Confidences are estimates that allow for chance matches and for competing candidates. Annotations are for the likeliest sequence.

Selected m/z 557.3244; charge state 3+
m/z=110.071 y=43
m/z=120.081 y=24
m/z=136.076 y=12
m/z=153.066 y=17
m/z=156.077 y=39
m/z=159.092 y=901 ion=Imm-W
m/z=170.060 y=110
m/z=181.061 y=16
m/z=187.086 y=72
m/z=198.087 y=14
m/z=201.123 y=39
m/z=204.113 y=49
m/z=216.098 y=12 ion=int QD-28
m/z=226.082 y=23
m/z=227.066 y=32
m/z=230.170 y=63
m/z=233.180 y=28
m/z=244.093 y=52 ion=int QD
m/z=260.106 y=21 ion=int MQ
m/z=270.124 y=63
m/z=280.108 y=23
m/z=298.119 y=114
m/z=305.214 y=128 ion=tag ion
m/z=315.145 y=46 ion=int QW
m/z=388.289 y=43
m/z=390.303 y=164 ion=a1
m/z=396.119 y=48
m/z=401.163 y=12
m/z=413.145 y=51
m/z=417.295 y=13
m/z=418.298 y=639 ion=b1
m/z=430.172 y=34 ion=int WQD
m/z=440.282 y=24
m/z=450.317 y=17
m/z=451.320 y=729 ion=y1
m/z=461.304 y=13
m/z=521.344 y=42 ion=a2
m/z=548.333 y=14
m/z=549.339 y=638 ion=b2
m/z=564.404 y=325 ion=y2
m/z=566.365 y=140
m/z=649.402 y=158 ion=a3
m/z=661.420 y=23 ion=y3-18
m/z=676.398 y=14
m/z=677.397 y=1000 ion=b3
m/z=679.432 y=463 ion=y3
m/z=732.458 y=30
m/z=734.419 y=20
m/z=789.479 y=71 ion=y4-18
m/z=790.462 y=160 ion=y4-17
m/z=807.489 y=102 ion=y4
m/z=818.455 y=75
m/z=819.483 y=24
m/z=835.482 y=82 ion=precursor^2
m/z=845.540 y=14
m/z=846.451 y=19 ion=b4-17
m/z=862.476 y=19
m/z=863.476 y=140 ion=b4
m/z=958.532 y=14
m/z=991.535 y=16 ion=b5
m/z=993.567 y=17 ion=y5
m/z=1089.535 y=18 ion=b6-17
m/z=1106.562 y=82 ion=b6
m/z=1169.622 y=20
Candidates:
1. (+304.21)-IMQWQDIK(+304.21) (firm, 99%)
Formula: C64[13C]14H126N14[15N]4O19S; Calculated monoisotopic mass: 1668.9518 Da; Precursor error: -0.3 ppm; Cleavages seen: 7 of 7; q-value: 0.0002; Neutral mass: 1668.951 Da; Stretches of unproven order: none

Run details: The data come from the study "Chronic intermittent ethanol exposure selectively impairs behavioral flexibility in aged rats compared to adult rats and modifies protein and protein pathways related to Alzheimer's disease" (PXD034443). Biological source: Rattus norvegicus. Sample conditions: material: hippocampus; time: young adult (8 weeks old at start); tmt mix: ethanol gavage and water gavage rats; fraction: 14. Digestion was done with trypsin. Source instrument: Q Exactive HF.